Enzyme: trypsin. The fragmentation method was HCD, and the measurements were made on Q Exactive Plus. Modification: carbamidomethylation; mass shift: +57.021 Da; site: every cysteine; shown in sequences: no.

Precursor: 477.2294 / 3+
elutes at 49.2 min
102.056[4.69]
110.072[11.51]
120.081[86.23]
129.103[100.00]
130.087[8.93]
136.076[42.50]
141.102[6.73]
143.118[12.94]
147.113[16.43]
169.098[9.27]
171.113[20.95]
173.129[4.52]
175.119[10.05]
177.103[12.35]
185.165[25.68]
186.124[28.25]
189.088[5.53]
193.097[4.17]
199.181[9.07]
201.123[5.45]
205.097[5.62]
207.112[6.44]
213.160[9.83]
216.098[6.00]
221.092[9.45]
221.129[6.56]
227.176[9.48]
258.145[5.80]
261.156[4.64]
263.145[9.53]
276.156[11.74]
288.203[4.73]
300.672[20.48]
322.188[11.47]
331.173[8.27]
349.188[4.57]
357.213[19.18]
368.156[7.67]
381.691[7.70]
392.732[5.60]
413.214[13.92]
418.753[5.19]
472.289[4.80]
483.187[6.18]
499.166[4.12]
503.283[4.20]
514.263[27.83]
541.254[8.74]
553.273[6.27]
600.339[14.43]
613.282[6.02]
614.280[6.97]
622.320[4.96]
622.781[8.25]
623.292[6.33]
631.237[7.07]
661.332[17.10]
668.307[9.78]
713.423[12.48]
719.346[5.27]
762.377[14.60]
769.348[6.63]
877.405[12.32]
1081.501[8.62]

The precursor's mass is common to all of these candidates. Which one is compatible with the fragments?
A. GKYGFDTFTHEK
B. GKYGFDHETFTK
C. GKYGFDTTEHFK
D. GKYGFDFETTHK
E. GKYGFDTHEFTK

Best fit: A
The b and y ions that match come to 18 for A, 11 for B, 14 for C, 11 for D and 14 for E.

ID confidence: 99%
Matched peaks:
102.056 → immonium E
110.072 → immonium H
120.081 → immonium F
129.103 → y_1-H2O+
130.087 → y_1-NH3+
136.076 → immonium Y
147.113 → y_1+
169.098 → b_2-NH3+
177.103 → int GF-CO
186.124 → b_2+
193.097 → int YG-CO
205.097 → int GF
207.112 → y_3++
221.092 → int YG
258.145 → y_2-H2O+
276.156 → y_2+
331.173 → y_5++
349.188 → b_3+
368.156 → int THE
381.691 → y_6++
413.214 → y_3+
483.187 → int YGFD
514.263 → y_4+
541.254 → y_9++
553.273 → b_5+
614.280 → y_10-NH3++
622.781 → y_10++
661.332 → y_5+
668.307 → b_6+
762.377 → y_6+
769.348 → b_7+
877.405 → y_7+
1081.501 → y_9+